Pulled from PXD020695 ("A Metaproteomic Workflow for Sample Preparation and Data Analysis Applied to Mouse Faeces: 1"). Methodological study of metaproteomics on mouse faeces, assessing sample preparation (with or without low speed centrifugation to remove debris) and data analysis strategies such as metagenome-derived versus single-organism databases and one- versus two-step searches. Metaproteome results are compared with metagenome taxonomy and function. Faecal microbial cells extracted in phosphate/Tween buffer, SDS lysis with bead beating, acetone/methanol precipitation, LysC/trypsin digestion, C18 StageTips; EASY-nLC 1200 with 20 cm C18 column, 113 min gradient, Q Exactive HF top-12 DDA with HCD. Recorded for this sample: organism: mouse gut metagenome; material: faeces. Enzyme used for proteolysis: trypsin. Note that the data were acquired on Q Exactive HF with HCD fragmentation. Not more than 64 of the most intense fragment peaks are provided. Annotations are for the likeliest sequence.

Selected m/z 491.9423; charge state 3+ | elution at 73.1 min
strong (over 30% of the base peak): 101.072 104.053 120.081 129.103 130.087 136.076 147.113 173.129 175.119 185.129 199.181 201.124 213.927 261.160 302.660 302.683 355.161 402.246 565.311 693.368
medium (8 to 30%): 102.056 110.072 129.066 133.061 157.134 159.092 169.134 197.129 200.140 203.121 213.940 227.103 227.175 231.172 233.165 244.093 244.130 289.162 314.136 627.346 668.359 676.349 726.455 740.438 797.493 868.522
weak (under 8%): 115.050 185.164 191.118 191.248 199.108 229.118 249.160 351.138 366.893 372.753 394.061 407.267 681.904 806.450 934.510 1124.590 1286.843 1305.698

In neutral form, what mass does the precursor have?
1472.805 Da, from (m/z − 1.00728) × 3.

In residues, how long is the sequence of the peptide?
The peptide has 12 residues.

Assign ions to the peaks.
175.119 = y1 | 289.162 = y2 | 402.246 = y3 | 565.311 = y4 | 693.368 = y5 | 806.450 = y6 | 934.510 = y7 | 227.175 = b2 | 668.359 = b6 | 199.181 = a2 | 314.136 = int SPE | 355.161 = int PEQ | 101.072 = imm. Q | 102.056 = imm. E | 136.076 = imm. Y

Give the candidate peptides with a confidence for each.
LLSPEQLQYLNR (99%)

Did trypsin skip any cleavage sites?
The peptide contains none.